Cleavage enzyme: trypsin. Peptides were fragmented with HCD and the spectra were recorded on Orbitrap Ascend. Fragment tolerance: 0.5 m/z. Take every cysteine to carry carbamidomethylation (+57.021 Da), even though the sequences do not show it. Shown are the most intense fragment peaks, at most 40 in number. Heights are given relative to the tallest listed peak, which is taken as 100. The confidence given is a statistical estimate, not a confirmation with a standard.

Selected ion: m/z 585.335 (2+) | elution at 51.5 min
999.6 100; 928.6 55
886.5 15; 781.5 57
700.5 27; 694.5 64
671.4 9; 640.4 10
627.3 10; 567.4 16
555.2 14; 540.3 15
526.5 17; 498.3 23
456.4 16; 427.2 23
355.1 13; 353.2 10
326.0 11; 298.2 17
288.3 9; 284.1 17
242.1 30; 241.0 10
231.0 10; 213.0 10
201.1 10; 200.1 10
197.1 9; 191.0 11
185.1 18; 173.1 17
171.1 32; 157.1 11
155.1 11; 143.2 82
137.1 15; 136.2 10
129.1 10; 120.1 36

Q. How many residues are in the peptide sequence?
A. A total of 11 residues.

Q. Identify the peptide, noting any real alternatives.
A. AVAFSPVTELK[Label:13C(6)15N(2)]
How sure: almost certain
Could also be: n/a

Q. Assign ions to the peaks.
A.
- 155.1: y1
- 498.3: y4
- 694.5: y6
- 781.5: y7
- 928.6: y8
- 999.6: y9
- 171.1: b2
- 242.1: b3
- 137.1: y1-H2O
- 143.2: a2
- 120.1: F immonium

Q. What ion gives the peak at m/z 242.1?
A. Ion b3 is the peak at m/z 242.1: the first 3 residues (AVA), charge 1+.

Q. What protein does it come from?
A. ATP-dependent 6-phosphofructokinase, liver type (PFKL, P17858), residues 716 to 726.

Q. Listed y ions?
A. y1, y4, y6, y7, y8 and y9.